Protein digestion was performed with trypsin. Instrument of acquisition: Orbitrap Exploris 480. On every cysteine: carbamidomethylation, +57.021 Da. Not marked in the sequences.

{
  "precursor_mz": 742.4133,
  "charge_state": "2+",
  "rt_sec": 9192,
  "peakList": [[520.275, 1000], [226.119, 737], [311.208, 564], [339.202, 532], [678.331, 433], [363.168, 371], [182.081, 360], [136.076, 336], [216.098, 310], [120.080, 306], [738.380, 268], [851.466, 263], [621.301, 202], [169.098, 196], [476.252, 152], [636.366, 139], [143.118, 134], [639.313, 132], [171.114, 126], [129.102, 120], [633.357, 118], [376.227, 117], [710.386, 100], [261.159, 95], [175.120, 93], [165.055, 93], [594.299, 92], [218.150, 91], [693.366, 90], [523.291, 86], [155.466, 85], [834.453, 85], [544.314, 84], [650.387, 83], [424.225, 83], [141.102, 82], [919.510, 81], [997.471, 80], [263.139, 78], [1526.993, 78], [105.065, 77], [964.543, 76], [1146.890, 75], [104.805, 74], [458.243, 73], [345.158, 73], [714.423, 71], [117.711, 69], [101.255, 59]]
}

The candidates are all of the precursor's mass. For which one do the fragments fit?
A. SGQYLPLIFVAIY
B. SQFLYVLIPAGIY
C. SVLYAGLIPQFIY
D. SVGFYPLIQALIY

Answer: B (SQFLYVLIPAGIY).

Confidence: 0.99
Assignments:
- immonium F, 120.08
- immonium Y, 136.08
- internal PA-CO, 141.10
- internal GI-CO, 143.12
- internal PA, 169.10
- internal GI, 171.11
- y1, 182.08
- b2, 216.10
- internal PAG, 226.12
- internal FL, 261.16
- internal YV, 263.14
- internal IPAG, 339.20
- b3-H2O, 345.16
- b3, 363.17
- internal FLY, 424.23
- b4-H2O, 458.24
- b4, 476.25
- y5, 520.28
- internal FLYV, 523.29
- b5-H2O, 621.30
- y6, 633.36
- b5, 639.31
- a6, 710.39
- b6, 738.38
- b7-NH3, 834.45
- b7, 851.47
- b8, 964.54